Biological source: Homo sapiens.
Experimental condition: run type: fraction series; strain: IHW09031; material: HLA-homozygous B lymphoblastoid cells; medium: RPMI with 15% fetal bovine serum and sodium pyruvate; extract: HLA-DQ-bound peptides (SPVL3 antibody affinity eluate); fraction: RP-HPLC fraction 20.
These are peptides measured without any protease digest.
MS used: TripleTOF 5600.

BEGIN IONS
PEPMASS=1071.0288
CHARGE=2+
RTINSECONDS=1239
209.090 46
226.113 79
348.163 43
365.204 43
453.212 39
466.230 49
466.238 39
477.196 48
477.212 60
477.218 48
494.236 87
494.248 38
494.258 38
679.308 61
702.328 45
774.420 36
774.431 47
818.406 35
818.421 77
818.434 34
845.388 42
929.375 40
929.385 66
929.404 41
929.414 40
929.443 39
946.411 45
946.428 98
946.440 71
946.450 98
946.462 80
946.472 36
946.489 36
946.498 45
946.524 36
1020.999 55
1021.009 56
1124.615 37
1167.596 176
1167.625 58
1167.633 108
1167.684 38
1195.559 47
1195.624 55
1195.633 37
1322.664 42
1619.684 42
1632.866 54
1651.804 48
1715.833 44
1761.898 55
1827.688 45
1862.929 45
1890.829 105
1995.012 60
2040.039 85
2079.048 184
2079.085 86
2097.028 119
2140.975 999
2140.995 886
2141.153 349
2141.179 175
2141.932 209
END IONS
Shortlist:
* (pyro)-QPREPQVYTLPPSREEMT (confidence 0.90)
Chemical formula: C93H145N25O31S; Monoisotopic mass: 2140.0259 Da; Error: +8.0 ppm; Explained intensity: 13%; Bonds covered: 7 of 17; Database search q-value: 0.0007
What each peak is:
  209.090 b2
  348.163 b3-NH3
  365.204 b3
  466.238 a4
  477.212 b4-NH3
  494.236 b4
  702.328 b6-NH3
  818.421 b7
  929.404 y8-NH3
  946.428 y8
  1167.625 a10
  1195.624 b10
  1632.866 b14
  1761.898 b15